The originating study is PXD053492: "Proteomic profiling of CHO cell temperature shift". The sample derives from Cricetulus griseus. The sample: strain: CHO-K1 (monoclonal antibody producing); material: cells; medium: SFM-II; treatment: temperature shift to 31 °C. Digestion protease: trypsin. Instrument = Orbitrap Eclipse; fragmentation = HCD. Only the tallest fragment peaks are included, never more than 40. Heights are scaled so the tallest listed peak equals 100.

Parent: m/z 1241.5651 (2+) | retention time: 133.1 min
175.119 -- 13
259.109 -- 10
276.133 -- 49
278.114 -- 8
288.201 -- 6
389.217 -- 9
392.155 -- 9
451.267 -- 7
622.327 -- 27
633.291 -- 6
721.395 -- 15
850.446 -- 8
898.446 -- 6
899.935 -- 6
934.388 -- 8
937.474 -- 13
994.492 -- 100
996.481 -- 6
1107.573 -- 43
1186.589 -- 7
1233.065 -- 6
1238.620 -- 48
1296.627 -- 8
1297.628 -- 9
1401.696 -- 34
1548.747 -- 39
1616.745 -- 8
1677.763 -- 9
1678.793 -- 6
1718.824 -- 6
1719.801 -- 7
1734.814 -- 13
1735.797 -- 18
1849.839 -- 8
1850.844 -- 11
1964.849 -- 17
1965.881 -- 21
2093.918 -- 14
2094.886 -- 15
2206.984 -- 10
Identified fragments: 175.12 (y1+); 288.20 (y2+); 451.27 (y3+); 622.33 (y5+); 721.40 (y6+); 850.45 (y7+); 937.47 (y8+); 994.49 (y9+); 1107.57 (y10+); 1238.62 (y11+); 1401.70 (y12+); 1548.75 (y13+); 1677.76 (y14+); 1734.81 (y15+); 1849.84 (y16+); 1964.85 (y17+); 2093.92 (y18+); 2206.98 (y19+); 276.13 (b2+); 389.22 (b3+); 633.29 (b5+); 934.39 (b8+); 259.11 (b2-NH3+); 1233.07 (precursor-NH3++); 278.11 (int NY); 1850.84 (y16+ isotope)
What it could be:
1. FQLEDDGEFYMIGSEVGNYLR: secure, 99%
PTMs: none
Molecular formula: C111H160N26O37S
Source protein: SWI/SNF-related matrix-associated actin-dependent regulator of chromatin subfamily B member 1 (Smarcb1, A0A9J7J8J1)
Protein's organism: Cricetulus griseus
Observed mass: 2481.116 Da